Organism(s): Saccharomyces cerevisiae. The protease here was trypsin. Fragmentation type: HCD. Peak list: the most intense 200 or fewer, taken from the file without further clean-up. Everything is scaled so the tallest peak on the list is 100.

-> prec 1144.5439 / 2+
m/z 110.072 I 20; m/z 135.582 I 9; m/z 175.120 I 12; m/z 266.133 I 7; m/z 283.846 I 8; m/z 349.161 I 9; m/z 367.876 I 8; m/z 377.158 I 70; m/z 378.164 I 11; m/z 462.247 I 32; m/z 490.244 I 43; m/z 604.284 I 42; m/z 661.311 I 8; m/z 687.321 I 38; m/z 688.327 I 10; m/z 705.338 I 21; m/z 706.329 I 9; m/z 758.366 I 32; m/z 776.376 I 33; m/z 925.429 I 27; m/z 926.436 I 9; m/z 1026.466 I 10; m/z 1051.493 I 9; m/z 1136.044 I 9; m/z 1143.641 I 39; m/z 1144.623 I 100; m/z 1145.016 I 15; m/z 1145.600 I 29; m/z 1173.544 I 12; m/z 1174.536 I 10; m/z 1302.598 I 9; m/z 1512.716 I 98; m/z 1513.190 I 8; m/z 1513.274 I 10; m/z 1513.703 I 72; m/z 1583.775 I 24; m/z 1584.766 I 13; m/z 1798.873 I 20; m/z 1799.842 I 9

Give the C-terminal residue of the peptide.
R (arginine).

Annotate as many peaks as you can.
m/z 175.120: y1 +R
m/z 925.429: y8
m/z 1026.466: y9 +T
m/z 1173.544: y10 +F
m/z 1302.598: y11 +E
m/z 1512.716: y13 +PI
m/z 1583.775: y14 +A
m/z 1798.873: y16 +NT
m/z 377.158: b3 +[Gln->pyro-Glu]-QQH
m/z 490.244: b4 +I
m/z 604.284: b5 +N
m/z 705.338: b6 +T
m/z 776.376: b7 +A
m/z 687.321: b6-H2O
m/z 758.366: b7-H2O
m/z 349.161: a3
m/z 462.247: a4
m/z 1136.044: precursor-NH3 2+
m/z 110.072: H immonium
m/z 378.164: b3 isotope
m/z 688.327: b6-H2O isotope
m/z 926.436: y8 isotope
m/z 1584.766: y14 isotope

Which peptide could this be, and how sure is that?
[Gln->pyro-Glu]-QQHINTAPIEFTPNFGYGDR
Match probability: 99%

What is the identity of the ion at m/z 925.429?
Ion: y8. m/z: 925.429. Corresponds to the last 8 residues (PNFGYGDR), charge 1+.

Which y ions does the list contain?
y1, y8, y9, y10, y11, y13, y14 and y16.

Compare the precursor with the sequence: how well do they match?
By calculation the m/z is 1144.5402, which means an error of +3.3 ppm.

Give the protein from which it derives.
Protoheme IX farnesyltransferase, mitochondrial (COX10, P21592), residues 54 to 73.